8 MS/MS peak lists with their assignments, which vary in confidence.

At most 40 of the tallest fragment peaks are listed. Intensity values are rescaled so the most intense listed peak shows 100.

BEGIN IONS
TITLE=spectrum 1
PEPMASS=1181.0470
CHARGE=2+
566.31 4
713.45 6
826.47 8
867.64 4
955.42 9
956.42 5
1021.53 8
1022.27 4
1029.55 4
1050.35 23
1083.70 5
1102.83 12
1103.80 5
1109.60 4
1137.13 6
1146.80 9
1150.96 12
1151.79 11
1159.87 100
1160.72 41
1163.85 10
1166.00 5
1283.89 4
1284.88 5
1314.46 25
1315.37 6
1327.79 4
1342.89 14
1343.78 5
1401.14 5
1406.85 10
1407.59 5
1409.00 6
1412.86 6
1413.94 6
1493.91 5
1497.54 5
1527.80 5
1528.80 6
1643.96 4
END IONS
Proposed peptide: unidentified

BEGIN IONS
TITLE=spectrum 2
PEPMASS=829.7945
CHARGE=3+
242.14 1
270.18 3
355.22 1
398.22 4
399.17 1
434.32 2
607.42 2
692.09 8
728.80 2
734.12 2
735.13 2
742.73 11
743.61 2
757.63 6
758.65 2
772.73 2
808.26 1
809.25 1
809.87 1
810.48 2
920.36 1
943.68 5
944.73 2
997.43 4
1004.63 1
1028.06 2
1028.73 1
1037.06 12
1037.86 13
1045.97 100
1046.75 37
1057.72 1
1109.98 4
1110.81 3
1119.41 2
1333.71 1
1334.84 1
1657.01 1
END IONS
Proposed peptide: [+43.0058]-LLQPPAPIMPLDTNWPLLTVSK, 0.35
Peak annotations: 1045.97: y19++; 1037.06: y19-H2O++ or y19-NH3++; 742.73: y13++; 757.63: y7; 943.68: y8; 1109.98: y20++; 398.22: b3; 997.43: y18++; 270.18: b2; 434.32: y4; 944.73: y8 isotope; 758.65: y7 isotope; 1004.63: b9; 399.17: b3 isotope

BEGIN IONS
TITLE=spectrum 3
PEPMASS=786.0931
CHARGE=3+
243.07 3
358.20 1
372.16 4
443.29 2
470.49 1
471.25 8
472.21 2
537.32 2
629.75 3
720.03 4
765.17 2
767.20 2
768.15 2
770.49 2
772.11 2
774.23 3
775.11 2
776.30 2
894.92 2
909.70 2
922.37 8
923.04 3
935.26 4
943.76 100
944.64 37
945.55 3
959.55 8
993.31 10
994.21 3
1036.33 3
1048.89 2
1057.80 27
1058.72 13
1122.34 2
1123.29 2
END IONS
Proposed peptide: IEEVPELPLVVEDKVEGYK[+43.0058]K, 0.15; else IEEVPELPLVVEDK[+43.0058]VEGYKK, 0.15
The peaks do not settle the modification site.
Peak annotations, taking the likeliest candidate: 943.76: y16++; 1057.80: y18++; 993.31: y17++; 471.25: b4; 372.16: b3; 774.23: y13++; 243.07: b2; 443.29: a4; 472.21: b4 isotope; 1122.34: y19++

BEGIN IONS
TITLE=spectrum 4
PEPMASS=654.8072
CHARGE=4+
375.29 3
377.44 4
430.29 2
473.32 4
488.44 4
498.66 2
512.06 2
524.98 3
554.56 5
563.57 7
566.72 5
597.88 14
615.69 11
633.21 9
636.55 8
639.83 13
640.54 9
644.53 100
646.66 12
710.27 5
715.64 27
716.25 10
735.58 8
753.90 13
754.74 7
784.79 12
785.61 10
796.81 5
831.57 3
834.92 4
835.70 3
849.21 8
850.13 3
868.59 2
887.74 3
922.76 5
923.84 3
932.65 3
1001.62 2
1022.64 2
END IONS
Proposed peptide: no peptide assigned

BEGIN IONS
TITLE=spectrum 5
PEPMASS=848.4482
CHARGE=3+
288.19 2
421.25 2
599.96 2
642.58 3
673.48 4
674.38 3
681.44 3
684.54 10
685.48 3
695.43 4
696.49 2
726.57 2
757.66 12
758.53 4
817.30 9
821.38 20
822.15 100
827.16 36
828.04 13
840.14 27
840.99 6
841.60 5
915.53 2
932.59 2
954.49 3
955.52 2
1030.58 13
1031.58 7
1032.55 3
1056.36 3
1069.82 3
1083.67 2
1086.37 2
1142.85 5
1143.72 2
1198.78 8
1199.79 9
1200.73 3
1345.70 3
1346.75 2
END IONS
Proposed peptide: [+57.0215]-GSRPLLSFDPAFDELPHYALLK, 0.30
Peak annotations: 1030.58: b9; 757.66: y13++; 1031.58: b9 isotope; 1142.85: b20++; 841.60: y7; 681.44: b6; 954.49: y8; 1086.37: b19++; 421.25: y7++; 915.53: b8; 726.57: y6-H2O; 1083.67: y9

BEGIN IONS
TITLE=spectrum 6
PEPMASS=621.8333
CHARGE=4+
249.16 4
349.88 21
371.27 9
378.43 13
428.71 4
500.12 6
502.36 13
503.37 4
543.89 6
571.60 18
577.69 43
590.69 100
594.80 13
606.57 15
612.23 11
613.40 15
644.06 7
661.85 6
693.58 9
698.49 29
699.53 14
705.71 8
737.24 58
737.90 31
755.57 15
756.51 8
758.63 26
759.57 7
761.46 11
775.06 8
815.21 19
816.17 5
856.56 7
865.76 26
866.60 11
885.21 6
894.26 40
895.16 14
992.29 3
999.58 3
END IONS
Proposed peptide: unknown

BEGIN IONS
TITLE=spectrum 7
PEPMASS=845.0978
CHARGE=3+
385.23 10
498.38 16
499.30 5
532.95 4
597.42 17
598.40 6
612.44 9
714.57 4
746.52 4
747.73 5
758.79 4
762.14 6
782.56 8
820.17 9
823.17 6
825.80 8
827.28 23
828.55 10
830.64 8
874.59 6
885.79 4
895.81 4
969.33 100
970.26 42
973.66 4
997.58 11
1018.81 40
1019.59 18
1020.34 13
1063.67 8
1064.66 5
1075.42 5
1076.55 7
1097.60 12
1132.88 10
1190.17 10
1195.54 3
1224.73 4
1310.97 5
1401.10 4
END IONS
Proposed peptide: [+43.0058]-ILDIVPPTFSALC[+57.0215]PANPTC[+57.0215]IYK, 0.40
Peak annotations: 969.33: y17++; 1018.81: y18++; 597.42: b5; 498.38: b4; 1132.88: y20++; 385.23: b3; 612.44: y10++; 820.17: b15++; 1063.67: y9; 874.59: b8-H2O; 598.40: b5 isotope; 1064.66: y9 isotope; 1310.97: b12; 499.30: b4 isotope; 1075.42: y19++

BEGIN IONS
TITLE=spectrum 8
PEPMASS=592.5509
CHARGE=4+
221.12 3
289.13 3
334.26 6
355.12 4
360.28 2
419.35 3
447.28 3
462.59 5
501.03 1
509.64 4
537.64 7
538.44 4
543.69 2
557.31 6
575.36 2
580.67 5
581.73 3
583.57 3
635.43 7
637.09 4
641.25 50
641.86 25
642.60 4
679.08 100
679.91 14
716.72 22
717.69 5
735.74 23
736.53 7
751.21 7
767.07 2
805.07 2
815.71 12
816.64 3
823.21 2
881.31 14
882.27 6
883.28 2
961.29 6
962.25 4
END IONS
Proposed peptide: YGIIC[+57.0215]MEDLIH[+57.0215]EIYTVGKR, 0.35; else YGIIC[+57.0215]MEDLIHE[+57.0215]IYTVGKR, 0.25; else YGIIC[+57.0215]MEDLIHEIYTVGK[+57.0215]R, 0.05
The peaks do not settle the modification site.
Peak annotations, taking the likeliest candidate: 679.08: y16+++; 641.25: y15+++; 735.74: y18+++; 716.72: y17+++; 881.31: y14++; 815.71: y13++; 334.26: b3; 637.09: y10++; 221.12: b2; 447.28: b4; 360.28: y3

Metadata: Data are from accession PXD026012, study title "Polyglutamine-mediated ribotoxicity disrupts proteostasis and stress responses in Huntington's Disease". Organisms in this study: Homo sapiens and Mus musculus. The proteins underwent trypsin digestion. Fragment m/z values are accurate only to about 0.5.